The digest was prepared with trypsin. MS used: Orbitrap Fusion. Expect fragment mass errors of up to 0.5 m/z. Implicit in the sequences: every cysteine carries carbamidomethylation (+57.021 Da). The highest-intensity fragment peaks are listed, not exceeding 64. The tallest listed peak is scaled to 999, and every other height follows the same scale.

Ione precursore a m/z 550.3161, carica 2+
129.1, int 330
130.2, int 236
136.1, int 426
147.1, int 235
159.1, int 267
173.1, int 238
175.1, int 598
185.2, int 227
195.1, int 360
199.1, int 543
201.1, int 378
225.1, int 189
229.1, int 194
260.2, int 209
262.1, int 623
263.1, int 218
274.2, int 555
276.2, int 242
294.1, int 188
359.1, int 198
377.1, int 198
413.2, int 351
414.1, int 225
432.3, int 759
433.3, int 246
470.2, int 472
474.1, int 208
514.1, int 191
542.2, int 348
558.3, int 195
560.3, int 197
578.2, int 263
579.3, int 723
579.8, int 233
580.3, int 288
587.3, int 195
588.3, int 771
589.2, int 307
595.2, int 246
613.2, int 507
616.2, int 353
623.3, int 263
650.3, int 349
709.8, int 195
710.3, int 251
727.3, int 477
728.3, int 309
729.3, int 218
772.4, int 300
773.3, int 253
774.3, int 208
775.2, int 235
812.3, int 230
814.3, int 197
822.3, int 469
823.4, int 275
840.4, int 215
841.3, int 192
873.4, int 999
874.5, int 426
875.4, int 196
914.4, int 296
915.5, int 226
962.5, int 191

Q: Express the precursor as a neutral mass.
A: It is 1098.618 Da, since (m/z − 1.00728) × 2 gives that value.

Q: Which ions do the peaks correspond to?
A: y1 = 147.1 | y2 = 260.2 | y5 = 558.3 | y9 = 962.5 | b2 = 195.1 | b3 = 294.1 | b5 = 542.2 | b6 = 613.2 | b7 = 727.3 | b8 = 840.4 | y1-H2O = 129.1 | b3-H2O = 276.2 | b6-H2O = 595.2 | b7-NH3 = 710.3 | b8-H2O = 822.3

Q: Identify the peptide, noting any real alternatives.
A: {"HGVFTANLLK": 0.99}

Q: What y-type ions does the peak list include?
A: y1, y2, y5 and y9.

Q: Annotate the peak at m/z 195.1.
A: That peak, m/z 195.1, is b2: the first 2 residues (HG), charge 1+.

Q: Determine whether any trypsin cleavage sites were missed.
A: None present.

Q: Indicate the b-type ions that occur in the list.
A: b2, b3, b5, b6, b7 and b8.